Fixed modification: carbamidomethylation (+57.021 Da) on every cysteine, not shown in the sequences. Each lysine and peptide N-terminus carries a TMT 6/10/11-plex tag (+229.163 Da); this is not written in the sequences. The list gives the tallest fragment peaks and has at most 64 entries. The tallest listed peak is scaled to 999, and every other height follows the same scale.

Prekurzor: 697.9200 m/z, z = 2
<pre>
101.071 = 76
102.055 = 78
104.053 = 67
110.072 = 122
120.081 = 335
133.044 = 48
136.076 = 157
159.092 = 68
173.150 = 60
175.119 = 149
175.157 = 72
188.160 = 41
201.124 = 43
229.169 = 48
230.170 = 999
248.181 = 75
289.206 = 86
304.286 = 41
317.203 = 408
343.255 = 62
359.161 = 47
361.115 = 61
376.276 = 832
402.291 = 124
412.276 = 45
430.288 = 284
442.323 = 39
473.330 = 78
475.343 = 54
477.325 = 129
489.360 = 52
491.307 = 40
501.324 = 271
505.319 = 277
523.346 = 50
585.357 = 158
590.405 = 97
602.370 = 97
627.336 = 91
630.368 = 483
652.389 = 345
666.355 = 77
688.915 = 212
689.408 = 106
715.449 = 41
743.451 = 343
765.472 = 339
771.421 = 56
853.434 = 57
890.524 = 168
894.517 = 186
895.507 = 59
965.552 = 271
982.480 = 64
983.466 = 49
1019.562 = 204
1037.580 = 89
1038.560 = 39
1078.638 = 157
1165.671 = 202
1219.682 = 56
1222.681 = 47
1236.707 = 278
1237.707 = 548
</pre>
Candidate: SLAELFEK
Match probability: 99%
Modifications: only the fixed ones
Formula: C59[13C]8H109N11[15N]2O18
Calculated monoisotopic mass: 1393.8223 Da
Matched intensity: 65%
Cleavages seen: 7 of 7
Organism: Rattus norvegicus
Order not shown by the fragments: none
Explained peaks:
102.055,Imm-E
120.081,Imm-F
230.170,whole tag
289.206,a1
317.203,b1
376.276,y1
402.291,a2
412.276,b2-H2O
430.288,b2
473.330,a3
501.324,b3
505.319,y2
602.370,a4
630.368,b4
652.389,y3
688.915,precursor-H2O++
689.408,precursor-NH3++
743.451,b5
765.472,y4
890.524,b6
894.517,y5
965.552,y6
1019.562,b7
1078.638,y7

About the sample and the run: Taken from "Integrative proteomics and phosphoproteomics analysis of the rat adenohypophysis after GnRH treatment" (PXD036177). Source species: Rattus norvegicus. Experimental condition: material: adenohypophysis; multiplexed conditions: negative control and GnRH (gonadorelin) treated. Digestion: trypsin. Instrument: Q Exactive HF; fragmentation: HCD.